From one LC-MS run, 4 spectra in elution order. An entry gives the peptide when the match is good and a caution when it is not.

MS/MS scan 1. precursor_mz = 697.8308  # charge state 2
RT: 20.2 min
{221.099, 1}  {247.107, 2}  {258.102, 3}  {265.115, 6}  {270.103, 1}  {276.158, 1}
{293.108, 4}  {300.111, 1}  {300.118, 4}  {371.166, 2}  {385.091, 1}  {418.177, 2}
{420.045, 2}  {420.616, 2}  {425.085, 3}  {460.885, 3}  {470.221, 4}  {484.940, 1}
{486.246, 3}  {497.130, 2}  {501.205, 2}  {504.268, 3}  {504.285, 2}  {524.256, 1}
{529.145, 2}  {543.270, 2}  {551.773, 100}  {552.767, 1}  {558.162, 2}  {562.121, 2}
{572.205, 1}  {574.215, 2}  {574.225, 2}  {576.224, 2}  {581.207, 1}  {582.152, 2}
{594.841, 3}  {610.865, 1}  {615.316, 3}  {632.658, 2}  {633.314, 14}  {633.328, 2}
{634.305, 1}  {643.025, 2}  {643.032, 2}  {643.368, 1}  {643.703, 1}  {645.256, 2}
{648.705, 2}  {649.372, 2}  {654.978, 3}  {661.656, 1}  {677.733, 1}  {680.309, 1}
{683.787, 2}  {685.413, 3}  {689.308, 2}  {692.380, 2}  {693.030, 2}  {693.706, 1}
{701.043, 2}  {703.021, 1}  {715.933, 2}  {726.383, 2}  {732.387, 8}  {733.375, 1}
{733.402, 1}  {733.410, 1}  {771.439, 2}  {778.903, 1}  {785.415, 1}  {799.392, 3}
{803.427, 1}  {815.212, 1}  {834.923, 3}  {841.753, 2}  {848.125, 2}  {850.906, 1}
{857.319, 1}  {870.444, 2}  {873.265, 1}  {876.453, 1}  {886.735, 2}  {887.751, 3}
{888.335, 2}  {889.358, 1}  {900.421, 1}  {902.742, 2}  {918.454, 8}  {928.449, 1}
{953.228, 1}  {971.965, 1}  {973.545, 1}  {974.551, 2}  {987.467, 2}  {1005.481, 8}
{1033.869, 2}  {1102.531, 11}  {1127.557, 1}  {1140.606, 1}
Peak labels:
504.285	y4
633.314	y5
732.387	y6
803.427	y7
918.454	y8
1005.481	y9
1102.531	y10
551.773	y10++
293.108	b2
615.316	y5-H2O
785.415	y7-H2O
987.467	y9-H2O
574.215	b5-H2O
645.256	b6-H2O
265.115	a2
689.308	prec-NH3++
300.118	int(PSD)
470.221	int(PSDAV)
Possible identities:
1. EYPSDAVEEVTR, probability 98%
Calculated mass: 1393.6361 Da
Error: +7.8 ppm
Matched intensity: 56%
Source protein: Inter alpha-trypsin inhibitor, heavy chain 4 (Itih4, A6X935)

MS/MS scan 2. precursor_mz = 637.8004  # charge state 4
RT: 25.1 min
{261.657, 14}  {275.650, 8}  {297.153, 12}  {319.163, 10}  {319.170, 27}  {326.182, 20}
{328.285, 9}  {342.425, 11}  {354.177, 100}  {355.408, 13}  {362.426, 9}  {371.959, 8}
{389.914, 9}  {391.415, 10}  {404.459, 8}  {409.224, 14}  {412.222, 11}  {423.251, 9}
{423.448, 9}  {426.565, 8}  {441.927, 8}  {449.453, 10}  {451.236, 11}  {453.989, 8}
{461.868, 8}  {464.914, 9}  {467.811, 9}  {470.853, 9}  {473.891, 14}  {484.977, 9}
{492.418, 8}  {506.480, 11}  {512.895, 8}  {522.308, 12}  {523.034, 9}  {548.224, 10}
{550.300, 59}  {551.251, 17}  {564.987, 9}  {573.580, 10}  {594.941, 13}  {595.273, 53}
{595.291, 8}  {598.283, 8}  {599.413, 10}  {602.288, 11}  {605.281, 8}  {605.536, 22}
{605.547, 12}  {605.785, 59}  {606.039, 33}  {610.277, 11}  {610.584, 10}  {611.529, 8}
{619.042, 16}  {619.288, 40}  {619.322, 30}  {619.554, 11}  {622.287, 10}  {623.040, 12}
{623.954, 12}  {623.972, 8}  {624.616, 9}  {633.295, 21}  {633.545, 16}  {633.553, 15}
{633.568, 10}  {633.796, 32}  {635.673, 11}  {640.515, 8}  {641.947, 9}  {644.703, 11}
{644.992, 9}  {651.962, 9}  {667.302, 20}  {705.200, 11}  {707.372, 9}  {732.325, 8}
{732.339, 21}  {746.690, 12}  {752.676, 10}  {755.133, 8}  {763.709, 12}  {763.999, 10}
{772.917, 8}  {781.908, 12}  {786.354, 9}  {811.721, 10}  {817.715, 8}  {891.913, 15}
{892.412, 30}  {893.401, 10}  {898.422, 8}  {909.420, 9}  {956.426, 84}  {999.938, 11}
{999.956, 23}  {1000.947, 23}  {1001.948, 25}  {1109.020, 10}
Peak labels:
451.236	y3
550.300	y4
275.650	y4++
319.170	y5++
605.547	y21++++
619.322	b5
610.277	b10++
956.426	b17++
999.956	b18++
891.913	y16-H2O++
892.412	y16-NH3++
602.288	b5-NH3
633.295	prec-H2O++++
633.545	prec-NH3++++
412.222	int(EPGK)
633.796	prec-NH3++++ isotope
Possible identities:
1. ERVAYERGEEPGKSCGYSVRFE, probability 35%
2. YSIVSSEEDGMKLATMAVANGFGNG, probability 10%

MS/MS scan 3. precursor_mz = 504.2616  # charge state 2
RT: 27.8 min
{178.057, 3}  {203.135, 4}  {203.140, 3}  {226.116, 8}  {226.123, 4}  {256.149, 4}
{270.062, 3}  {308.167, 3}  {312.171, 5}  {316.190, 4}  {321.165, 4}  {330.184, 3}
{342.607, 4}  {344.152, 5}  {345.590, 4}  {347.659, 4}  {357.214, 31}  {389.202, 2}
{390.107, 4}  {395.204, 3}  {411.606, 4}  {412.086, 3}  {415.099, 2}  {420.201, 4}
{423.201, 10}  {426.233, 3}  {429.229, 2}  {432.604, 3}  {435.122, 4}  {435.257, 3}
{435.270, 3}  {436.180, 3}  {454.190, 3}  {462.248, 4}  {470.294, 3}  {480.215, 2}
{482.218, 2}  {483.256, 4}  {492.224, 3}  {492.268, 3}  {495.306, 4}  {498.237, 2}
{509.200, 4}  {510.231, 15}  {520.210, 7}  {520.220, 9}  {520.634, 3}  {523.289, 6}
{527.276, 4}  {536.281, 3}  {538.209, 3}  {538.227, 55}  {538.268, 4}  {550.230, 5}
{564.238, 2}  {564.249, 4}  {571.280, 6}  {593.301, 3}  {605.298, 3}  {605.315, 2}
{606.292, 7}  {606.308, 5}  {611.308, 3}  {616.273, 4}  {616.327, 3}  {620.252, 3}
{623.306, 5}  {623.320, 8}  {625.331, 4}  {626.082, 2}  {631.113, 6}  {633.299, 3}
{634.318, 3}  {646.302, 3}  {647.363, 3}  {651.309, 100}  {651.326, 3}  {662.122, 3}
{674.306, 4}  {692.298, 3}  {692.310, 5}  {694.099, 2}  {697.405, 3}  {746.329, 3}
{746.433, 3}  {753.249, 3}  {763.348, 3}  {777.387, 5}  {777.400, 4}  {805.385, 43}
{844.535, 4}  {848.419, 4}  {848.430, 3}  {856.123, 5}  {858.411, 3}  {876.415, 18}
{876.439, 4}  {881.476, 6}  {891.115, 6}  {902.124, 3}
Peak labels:
203.140	y2
357.214	y4
470.294	y5
308.167	b3
423.201	b4
538.227	b5
651.309	b6
805.385	b8
876.415	b9
520.210	b5-H2O
633.299	b6-H2O
858.411	b9-H2O
395.204	a4
510.231	a5
623.320	a6
777.387	a8
848.430	a9
Possible identities:
1. GHLDDLPGAL, probability 95%
Calculated mass: 1006.5084 Da
Error: +0.3 ppm
Matched intensity: 50%

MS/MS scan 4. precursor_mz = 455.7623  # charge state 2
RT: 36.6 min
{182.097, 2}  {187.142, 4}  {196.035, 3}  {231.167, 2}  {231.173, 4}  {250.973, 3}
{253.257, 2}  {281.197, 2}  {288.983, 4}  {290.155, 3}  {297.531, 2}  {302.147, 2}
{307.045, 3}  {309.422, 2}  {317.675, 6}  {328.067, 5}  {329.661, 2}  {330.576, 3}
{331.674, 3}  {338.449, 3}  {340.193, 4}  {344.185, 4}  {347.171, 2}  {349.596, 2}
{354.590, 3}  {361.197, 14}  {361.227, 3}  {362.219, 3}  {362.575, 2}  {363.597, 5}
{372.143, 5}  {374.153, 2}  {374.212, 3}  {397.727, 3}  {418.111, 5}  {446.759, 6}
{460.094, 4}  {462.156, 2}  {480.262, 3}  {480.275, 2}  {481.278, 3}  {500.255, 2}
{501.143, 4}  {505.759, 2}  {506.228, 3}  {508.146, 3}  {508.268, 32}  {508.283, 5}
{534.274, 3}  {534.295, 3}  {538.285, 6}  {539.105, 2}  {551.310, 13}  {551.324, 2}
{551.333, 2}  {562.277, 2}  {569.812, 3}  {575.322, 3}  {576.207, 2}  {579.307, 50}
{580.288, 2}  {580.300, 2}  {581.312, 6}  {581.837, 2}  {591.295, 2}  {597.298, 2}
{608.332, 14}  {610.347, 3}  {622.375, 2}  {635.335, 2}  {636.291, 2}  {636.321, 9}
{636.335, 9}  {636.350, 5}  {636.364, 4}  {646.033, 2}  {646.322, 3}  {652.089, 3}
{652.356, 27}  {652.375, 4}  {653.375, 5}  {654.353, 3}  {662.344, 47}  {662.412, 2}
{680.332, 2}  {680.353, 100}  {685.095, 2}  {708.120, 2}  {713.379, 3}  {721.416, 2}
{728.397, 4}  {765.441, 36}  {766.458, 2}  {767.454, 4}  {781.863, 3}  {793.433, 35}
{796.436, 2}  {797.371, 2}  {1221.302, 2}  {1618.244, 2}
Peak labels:
231.173	y2
361.197	b3
508.268	b4
579.307	b5
290.155	b5++
680.353	b6
793.433	b7
562.277	b5-NH3
662.344	b6-H2O
331.674	b6-H2O++
480.275	a4
551.310	a5
652.356	a6
765.441	a7
446.759	prec-H2O++
Possible identities:
1. RGFFATLV, probability 85%
Calculated mass: 909.5072 Da
Error: +3.1 ppm
Matched intensity: 58%
Source protein: Alanine--tRNA ligase, cytoplasmic (Aars1, Q8BGQ7)

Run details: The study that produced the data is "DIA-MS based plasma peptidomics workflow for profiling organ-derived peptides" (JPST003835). Sample organism: Mus musculus. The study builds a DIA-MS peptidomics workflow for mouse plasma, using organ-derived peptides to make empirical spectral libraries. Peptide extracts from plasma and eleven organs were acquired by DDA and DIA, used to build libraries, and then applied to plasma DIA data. Endogenous peptide extraction from mouse plasma (6 µL equivalent) and organs (400 µg equivalent); timsTOF HT LC-MS with DDA and DIA acquisition; some liver DDA runs compare precursor charge ranges 1-5 and 2-5. Sample details: material: plasma; extract: endogenous peptide extract. Was there a digestion step? No, the peptides were measured without protease treatment. Which instrument? timsTOF HT.